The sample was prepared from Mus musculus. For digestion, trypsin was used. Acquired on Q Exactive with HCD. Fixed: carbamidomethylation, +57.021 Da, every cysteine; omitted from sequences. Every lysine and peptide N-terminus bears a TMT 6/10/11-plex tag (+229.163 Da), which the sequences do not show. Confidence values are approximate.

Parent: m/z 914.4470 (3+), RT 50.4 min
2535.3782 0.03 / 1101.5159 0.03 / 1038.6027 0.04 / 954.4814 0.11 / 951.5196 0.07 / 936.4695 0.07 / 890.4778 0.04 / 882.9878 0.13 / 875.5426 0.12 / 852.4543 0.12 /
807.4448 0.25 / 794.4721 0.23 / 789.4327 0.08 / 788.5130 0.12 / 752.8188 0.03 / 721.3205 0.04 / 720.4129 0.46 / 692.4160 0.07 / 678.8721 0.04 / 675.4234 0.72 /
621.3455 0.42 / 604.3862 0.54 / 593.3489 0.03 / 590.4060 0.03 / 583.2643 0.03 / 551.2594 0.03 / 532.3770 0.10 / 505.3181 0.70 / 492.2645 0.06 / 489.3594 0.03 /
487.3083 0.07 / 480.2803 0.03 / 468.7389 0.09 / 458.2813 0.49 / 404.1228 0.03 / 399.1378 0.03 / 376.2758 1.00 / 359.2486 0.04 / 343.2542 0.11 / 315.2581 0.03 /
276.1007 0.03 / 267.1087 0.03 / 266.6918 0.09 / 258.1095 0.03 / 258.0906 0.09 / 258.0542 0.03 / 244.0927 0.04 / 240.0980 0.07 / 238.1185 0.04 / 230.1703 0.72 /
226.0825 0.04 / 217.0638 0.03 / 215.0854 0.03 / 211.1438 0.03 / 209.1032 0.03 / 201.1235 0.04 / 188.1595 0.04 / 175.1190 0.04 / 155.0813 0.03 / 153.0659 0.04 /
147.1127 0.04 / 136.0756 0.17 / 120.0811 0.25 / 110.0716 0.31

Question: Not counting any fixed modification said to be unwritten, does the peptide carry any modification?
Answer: Yes, record oxidation on M6 and oxidation on M7.

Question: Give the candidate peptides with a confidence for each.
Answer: LDYVSM(ox)M(ox)CNEQAYSIAVEK (very high)

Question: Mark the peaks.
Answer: 376.2758 y_1, 505.3181 y_2, 604.3862 y_3, 675.4234 y_4, 788.5130 y_5, 875.5426 y_6, 1038.6027 y_7, 343.2542 b_1, 458.2813 b_2, 621.3455 b_3, 720.4129 b_4, 807.4448 b_5, 954.4814 b_6, 1101.5159 b_7, 359.2486 y_1-NH3, 487.3083 y_2-H2O, 789.4327 b_5-H2O, 890.4778 b_6-CH4SO, 936.4695 b_6-H2O, 315.2581 a_1, 593.3489 a_3, 692.4160 a_4, 201.1235 int SI, 226.0825 int NE-H2O, 240.0980 int EQ-H2O, 244.0927 int NE, 258.1095 int EQ, 404.1228 int CNE, 136.0756 immonium Y, 230.1703 whole tag